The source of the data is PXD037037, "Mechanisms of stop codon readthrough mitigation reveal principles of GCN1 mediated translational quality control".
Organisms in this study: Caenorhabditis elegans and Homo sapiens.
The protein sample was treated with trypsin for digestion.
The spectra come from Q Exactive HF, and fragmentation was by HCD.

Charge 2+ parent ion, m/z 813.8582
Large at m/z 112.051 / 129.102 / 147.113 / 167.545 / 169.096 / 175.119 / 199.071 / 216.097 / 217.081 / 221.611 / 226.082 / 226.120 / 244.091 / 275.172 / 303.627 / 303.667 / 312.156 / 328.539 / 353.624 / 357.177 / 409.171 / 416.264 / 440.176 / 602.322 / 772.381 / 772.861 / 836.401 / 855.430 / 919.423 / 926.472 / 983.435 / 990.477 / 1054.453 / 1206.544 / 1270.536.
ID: QDLSEAM[Oxidation]SM[Oxidation]GELQR
Conf.: near certain, 99%
Alternatives: none found
Modifications: oxidation on M7 and oxidation on M9; Elemental formula: C63H107N19O27S2; Monoisotopic mass: 1625.7025 Da; Error: -0.4 ppm; Matched intensity: 53%; Backbone bonds with an ion: 8 of 13; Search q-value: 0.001; Species: Homo sapiens; Measured neutral mass: 1625.702 Da
Peak annotations: 175.119 y1; 199.071 internal SE-H2O; 216.097 a2; 217.081 internal SE; 226.082 b2-H2O; 244.091 b2; 357.177 b3; 416.264 y3; 602.322 y5; 836.401 y7; 919.423 y8-CH4SO; 983.435 y8; 1054.453 y9; 1206.544 y11-CH4SO; 1270.536 y11